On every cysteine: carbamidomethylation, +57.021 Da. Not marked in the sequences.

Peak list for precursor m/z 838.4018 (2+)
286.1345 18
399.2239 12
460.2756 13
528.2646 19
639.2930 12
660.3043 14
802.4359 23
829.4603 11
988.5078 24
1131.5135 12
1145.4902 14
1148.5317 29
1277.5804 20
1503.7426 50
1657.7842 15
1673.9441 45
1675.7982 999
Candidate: GDLLECADDRAELAK
Assignment confidence: 0.99
Precursor mass error: +0.4 ppm
Share of listed intensity explained: 94%
Species: Mus musculus
Measured neutral mass: 1674.789 Da
Peak assignments:
286.1345 18 b3
399.2239 12 b4
460.2756 13 y4
528.2646 19 b5
639.2930 12 y11++
660.3043 14 unknown
802.4359 23 y7
829.4603 11 unknown
988.5078 24 y9
1131.5135 12 y10-NH3
1145.4902 14 b10
1148.5317 29 y10
1277.5804 20 y11
1503.7426 50 y13
1657.7842 15 unknown
1673.9441 45 unknown
1675.7982 999 prec

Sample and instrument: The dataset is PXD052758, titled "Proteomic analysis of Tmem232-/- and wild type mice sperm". organism=Mus musculus. Sample conditions: material: sperm from caudal epididymis; time: 8 weeks old; multiplexed genotypes: Tmem232 knockout and wild type. The digest was prepared with trypsin. Note that the instrument was timsTOF Pro. Note that fragments of known charge are reported as if singly charged.